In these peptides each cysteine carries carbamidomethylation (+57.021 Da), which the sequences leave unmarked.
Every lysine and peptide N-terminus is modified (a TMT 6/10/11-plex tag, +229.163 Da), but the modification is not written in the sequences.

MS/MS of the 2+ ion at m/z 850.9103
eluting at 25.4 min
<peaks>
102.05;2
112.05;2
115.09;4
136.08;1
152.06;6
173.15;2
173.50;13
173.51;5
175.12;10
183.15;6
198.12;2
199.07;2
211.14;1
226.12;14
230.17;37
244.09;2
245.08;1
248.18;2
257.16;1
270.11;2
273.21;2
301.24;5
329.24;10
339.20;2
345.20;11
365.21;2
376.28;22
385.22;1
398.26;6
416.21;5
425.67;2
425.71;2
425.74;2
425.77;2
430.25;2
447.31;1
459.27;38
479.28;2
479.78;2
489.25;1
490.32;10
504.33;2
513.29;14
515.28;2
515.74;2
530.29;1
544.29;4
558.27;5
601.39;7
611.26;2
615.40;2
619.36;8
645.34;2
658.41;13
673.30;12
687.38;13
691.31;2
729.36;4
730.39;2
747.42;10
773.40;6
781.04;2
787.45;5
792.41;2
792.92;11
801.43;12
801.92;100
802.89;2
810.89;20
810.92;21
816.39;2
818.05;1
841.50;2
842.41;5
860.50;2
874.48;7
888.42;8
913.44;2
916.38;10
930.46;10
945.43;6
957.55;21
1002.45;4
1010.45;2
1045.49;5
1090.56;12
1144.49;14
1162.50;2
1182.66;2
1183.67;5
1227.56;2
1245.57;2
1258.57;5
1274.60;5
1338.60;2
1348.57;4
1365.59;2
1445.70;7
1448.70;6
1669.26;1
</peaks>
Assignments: {"376.28": "y1", "504.33": "y2", "601.39": "y3", "658.41": "y4", "787.45": "y5", "874.48": "y6", "1090.56": "y8", "329.24": "b1", "611.26": "b3", "1274.60": "y10-H3PO4", "398.26": "b2-H3PO4", "513.29": "b3-H3PO4", "729.36": "b5-H3PO4", "816.39": "b6-H3PO4", "945.43": "b7-H3PO4", "1002.45": "b8-H3PO4", "1227.56": "b10-H3PO4", "301.24": "a1", "801.92": "p-H3PO4++", "102.05": "Imm-E", "230.17": "cleaved tag"}
Potential peptides:
1. VS[+79.9663]DSESEGPQK (prob. 99%)
PTMs: phosphorylation on S2
Formula: C62[13C]8H116N15[15N]2O29P
Intensity explained: 38%
Bonds covered: 8 of 10
From protein: Protein IWS1 homolog (IWS1, Q96ST2)
Position in protein: 299-309
Taxon: Homo sapiens
Observed mass: 1699.806 Da
Residues the ladder does not order: S2-D3, S4-E5

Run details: The sample was obtained from Homo sapiens. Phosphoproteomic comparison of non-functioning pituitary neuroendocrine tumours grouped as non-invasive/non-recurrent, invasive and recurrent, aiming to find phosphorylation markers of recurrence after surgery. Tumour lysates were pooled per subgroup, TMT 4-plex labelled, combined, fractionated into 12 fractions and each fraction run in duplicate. The sample: material: pituitary tumour tissue; clinical group: non-functioning pituitary tumour; extract: TiO2 phosphopeptide enrichment; tmt channels: non-invasive/non-recurrent (126), invasive (127, 129), recurrent (130); fraction: bRPLC fraction 5. The peptides come from proteins digested with trypsin. Mass spectrometer: LTQ Orbitrap. Fragmentation method: HCD.